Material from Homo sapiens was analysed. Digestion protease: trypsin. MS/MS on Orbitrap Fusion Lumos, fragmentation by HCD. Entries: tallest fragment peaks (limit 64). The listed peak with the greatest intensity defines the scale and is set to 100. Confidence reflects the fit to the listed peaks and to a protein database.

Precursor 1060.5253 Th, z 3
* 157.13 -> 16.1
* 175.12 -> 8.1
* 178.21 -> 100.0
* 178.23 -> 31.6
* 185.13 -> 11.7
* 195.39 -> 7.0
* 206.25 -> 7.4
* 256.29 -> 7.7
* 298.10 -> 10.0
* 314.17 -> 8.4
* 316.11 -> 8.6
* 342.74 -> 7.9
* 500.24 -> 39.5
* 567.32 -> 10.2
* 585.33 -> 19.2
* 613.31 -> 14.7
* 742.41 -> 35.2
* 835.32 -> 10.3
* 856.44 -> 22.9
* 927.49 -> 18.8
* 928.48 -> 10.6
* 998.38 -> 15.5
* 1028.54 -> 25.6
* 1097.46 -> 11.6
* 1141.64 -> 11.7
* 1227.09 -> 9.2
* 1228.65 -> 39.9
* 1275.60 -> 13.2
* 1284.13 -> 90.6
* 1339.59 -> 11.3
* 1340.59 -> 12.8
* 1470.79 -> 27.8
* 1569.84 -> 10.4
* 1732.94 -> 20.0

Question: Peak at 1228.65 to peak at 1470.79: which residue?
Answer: A difference of 242.14 is observed; it matches lysine (K) with a diglycine remnant of ubiquitin, residue mass 242.14.

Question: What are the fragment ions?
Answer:
- y1, 175.12
- y6, 742.41
- y7, 856.44
- y8, 927.49
- y9, 1028.54
- y11, 1228.65
- y12, 1470.79
- y13, 1569.84
- y14, 1732.94
- y21++, 1284.13
- b2, 185.13
- b3, 314.17
- b5, 500.24
- b6, 613.31
- b9, 928.48
- y20-NH3++, 1227.09
- y21-NH3++, 1275.60
- a2, 157.13
- a6, 585.33
- internal EEG-H2O, 298.10
- internal EEG, 316.11

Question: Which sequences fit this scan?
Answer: AIEEGIPAFTC[+57.0215]EEYVK[+114.0429]SLTANPELIDR, almost certain, 99%

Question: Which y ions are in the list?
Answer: y1, y6, y7, y8, y9, y11, y12, y13, y14 and y21.

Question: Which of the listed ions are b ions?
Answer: b2, b3, b5, b6 and b9.

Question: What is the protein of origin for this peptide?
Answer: Exosome complex exonuclease RRP44 (DIS3, Q9Y2L1), residues 184 to 210.

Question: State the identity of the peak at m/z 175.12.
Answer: m/z 175.12 is due to y1, that is, the last residue (R), charge 1+.